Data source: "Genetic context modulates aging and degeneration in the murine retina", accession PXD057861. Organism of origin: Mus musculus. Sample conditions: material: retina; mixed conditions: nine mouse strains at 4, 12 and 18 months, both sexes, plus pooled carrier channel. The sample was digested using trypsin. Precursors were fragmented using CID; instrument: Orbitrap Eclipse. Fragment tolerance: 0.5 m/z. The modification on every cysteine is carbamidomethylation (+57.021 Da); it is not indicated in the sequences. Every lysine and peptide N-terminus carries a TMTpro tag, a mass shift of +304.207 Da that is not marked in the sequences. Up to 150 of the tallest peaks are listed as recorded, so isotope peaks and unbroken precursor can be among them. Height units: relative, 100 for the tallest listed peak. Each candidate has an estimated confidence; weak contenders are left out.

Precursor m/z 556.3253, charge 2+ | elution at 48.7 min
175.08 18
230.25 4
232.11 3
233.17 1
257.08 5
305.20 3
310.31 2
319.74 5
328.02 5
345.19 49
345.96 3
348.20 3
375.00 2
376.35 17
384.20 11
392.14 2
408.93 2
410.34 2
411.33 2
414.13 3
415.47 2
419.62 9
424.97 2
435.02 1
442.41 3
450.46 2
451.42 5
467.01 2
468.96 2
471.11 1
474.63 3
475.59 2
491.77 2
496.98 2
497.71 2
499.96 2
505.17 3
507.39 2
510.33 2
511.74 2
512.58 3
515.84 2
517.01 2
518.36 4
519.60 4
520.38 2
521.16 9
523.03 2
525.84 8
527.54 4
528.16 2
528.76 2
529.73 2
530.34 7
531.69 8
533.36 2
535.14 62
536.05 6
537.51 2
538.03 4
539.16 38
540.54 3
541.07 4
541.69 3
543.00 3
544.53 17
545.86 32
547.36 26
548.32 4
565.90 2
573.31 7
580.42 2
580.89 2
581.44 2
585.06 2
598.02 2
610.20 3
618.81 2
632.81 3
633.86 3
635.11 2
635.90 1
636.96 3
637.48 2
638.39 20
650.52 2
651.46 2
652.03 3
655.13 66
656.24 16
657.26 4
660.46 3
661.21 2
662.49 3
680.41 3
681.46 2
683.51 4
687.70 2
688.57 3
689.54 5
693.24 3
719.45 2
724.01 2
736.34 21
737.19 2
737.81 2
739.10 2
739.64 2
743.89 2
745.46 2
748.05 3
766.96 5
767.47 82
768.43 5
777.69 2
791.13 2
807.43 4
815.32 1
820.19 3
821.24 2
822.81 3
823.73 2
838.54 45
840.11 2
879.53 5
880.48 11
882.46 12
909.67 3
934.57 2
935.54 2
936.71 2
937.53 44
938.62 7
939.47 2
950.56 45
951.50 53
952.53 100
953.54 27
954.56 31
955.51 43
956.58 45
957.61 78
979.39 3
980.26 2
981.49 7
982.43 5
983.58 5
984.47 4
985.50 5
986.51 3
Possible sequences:
1. AYVEAVR (0.99)
Modified residues: only the fixed ones
Theoretical neutral mass: 1110.6358 Da
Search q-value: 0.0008
Taxon: Mus musculus
Observed mass: 1110.636 Da
Order not fixed by the main ion series: none
Explained peaks:
m/z 175.08: y1
m/z 345.19: y3
m/z 376.35: b1
m/z 521.16: b2-H2O
m/z 547.36: prec-H2O(2+)
m/z 573.31: y5
m/z 638.39: b3
m/z 736.34: y6
m/z 737.19: y6+i
m/z 767.47: b4
m/z 768.43: b4+i
m/z 838.54: b5
m/z 937.53: b6
m/z 938.62: b6+i